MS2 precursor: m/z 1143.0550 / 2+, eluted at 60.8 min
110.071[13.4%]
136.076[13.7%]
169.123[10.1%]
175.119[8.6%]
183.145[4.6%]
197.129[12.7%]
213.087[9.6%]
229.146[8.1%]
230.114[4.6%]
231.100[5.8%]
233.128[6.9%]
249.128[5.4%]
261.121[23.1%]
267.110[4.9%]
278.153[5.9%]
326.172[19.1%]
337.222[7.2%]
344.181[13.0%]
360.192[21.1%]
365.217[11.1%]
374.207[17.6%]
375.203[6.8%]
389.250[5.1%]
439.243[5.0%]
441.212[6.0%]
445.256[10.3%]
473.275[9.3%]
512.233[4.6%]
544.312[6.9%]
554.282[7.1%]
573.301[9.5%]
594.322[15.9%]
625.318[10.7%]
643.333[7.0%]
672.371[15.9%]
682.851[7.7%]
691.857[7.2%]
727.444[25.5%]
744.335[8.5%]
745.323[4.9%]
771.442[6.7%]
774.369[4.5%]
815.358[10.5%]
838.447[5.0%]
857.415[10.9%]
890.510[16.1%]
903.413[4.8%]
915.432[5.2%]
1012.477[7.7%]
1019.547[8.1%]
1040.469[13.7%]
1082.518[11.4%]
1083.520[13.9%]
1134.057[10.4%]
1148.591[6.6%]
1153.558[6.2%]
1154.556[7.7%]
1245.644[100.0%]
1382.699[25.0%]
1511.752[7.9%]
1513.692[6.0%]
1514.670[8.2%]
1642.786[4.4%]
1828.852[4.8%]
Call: ETLIDAMEHPEEYPQLTIR 99%
Mods: none
Precursor error: -4.0 ppm
Intensity explained: 59%
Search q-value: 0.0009
Protein match: Formate acetyltransferase (pflB, Q99WZ7)
Observed mass: 2284.095 Da
Residues the ladder does not order: E1-T2, P14-L16, T17-I18
Annotation:
110.071[13.4%] = Imm-H
136.076[13.7%] = Imm-Y
169.123[10.1%] = none
175.119[8.6%] = y1
183.145[4.6%] = none
197.129[12.7%] = none
213.087[9.6%] = b2-H2O
229.146[8.1%] = none
230.114[4.6%] = none
231.100[5.8%] = b2
233.128[6.9%] = internal YP-CO
249.128[5.4%] = none
261.121[23.1%] = internal YP
267.110[4.9%] = internal EH
278.153[5.9%] = none
326.172[19.1%] = b3-H2O
337.222[7.2%] = none
344.181[13.0%] = b3
360.192[21.1%] = none
365.217[11.1%] = none
374.207[17.6%] = none
375.203[6.8%] = none
389.250[5.1%] = y3
439.243[5.0%] = none
441.212[6.0%] = none
445.256[10.3%] = none
473.275[9.3%] = none
512.233[4.6%] = none
544.312[6.9%] = none
554.282[7.1%] = b5-H2O
573.301[9.5%] = none
594.322[15.9%] = none
625.318[10.7%] = b6-H2O
643.333[7.0%] = b6
672.371[15.9%] = none
682.851[7.7%] = y11-H2O++
691.857[7.2%] = y11++
727.444[25.5%] = y6
744.335[8.5%] = none
745.323[4.9%] = none
771.442[6.7%] = none
774.369[4.5%] = b7
815.358[10.5%] = none
838.447[5.0%] = none
857.415[10.9%] = y14++
890.510[16.1%] = y7
903.413[4.8%] = b8
915.432[5.2%] = none
1012.477[7.7%] = a9
1019.547[8.1%] = y8
1040.469[13.7%] = b9
1082.518[11.4%] = none
1083.520[13.9%] = none
1134.057[10.4%] = parent-H2O++
1148.591[6.6%] = y9
1153.558[6.2%] = none
1154.556[7.7%] = none
1245.644[100.0%] = y10
1382.699[25.0%] = y11
1511.752[7.9%] = y12
1513.692[6.0%] = none
1514.670[8.2%] = none
1642.786[4.4%] = y13
1828.852[4.8%] = y15

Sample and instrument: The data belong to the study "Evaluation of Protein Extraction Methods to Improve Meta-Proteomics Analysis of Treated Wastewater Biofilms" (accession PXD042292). Lysis at 99 °C in method-specific buffer, TCA precipitation, acetone washes, urea resuspension, FASP trypsin digestion, C18 desalting; nanoLC on PepMap C18 (98 min gradient), Q Exactive HF, DDA top-20 HCD. Protein digestion was performed with trypsin. These spectra were measured on Q Exactive HF.